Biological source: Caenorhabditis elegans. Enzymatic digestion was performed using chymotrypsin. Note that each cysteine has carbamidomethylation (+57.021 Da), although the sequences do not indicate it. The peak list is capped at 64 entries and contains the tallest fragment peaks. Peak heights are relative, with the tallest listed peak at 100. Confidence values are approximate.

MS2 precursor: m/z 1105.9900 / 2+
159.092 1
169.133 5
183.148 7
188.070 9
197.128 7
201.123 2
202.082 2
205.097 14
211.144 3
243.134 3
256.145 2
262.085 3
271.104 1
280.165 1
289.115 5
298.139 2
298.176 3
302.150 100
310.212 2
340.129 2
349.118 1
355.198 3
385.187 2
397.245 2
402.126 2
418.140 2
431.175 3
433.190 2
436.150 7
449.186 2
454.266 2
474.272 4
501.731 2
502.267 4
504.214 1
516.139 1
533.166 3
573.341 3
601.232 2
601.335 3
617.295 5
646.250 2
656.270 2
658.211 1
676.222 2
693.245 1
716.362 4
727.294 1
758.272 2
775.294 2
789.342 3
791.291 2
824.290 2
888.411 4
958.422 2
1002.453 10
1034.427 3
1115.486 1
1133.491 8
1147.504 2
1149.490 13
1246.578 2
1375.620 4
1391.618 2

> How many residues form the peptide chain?
It contains 20 residues.

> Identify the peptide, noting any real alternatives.
VPISGFN(deam)GDNMLEVSSNM(ox)PW
Assignment confidence: 0.98
Alternatives: nothing close

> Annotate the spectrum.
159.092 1 Imm-W
169.133 5 a_2
183.148 7 int(PI-CO)
188.070 9 none
197.128 7 b_2
201.123 2 int(IS)
202.082 2 int(SN)
205.097 14 y_1
211.144 3 int(PI)
243.134 3 int(LE)
256.145 2 none
262.085 3 int(NM(ox))
271.104 1 int(SSN-H2O)
280.165 1 int(PIS-H2O)
289.115 5 int(SSN)
298.139 2 none
298.176 3 int(PIS)
302.150 100 y_2
310.212 2 b_3
340.129 2 none
349.118 1 int(SNM(ox))
355.198 3 int(PISG)
385.187 2 y_3-CH4SO
397.245 2 b_4
402.126 2 int(N(deam)GDN)
418.140 2 int(GDNM)
431.175 3 y_3-H2O
433.190 2 none
436.150 7 int(SSNM(ox))
449.186 2 y_3
454.266 2 b_5
474.272 4 none
501.731 2 none
502.267 4 int(PISGF)
504.214 1 none
516.139 1 none
533.166 3 none
573.341 3 a_6
601.232 2 none
601.335 3 b_6
617.295 5 int(PISGFN(deam))
646.250 2 none
656.270 2 none
658.211 1 none
676.222 2 none
693.245 1 none
716.362 4 b_7
727.294 1 none
758.272 2 none
775.294 2 none
789.342 3 none
791.291 2 none
824.290 2 none
888.411 4 b_9
958.422 2 none
1002.453 10 b_10
1034.427 3 none
1115.486 1 b_11-H2O
1133.491 8 b_11
1147.504 2 none
1149.490 13 none
1246.578 2 b_12
1375.620 4 b_13
1391.618 2 none

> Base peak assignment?
The ion y_2 gives the peak at m/z 302.150; it corresponds to the last 2 residues (PW), charge 1+.

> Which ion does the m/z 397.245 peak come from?
m/z 397.245 is assigned as b_4, that is, the first 4 residues (VPIS), charge 1+.